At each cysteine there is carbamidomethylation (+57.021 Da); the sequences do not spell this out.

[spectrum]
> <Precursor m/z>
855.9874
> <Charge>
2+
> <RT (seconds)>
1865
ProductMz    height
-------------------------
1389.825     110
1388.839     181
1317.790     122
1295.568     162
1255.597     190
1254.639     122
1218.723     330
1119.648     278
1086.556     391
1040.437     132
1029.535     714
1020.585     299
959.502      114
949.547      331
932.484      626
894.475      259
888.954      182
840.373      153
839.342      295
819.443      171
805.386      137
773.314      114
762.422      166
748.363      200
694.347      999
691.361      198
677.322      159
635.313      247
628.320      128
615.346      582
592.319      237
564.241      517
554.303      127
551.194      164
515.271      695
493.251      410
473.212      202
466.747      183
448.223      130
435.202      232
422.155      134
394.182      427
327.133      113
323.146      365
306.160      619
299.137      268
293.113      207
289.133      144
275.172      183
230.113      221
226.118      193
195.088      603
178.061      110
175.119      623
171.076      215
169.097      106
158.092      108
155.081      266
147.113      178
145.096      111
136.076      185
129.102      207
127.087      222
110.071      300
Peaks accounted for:
147.113: y(1) +K
949.547: y(8)
1020.585: y(9) +A
1119.648: y(10) +V
1218.723: y(11) +V
1317.790: y(12) +V
1388.839: y(13) +A
195.088: b(2) +GH
323.146: b(3) +Q
394.182: b(4) +A
493.251: b(5) +V
592.319: b(6) +V
762.422: b(8) +VA
129.102: y(1)-H2O
110.071: H immonium
Candidate: GHQAVVVAPEVNLHIK - 99%
PTMs: none
Cleavages seen: 8 of 15
Observed mass: 1709.960 Da

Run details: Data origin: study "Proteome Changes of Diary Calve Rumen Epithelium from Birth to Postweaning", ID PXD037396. Organism(s): Bos taurus. Rumen epithelium ground in liquid nitrogen, lysed in urea buffer, reduced, alkylated, acetone precipitated, trypsin digested and C18 desalted. Label-free nanoLC-MS/MS on a C18 column with a Q Exactive HF, data-dependent top-40 HCD. Enzyme used for proteolysis: trypsin. Spectra from Q Exactive HF, fragmentation method HCD.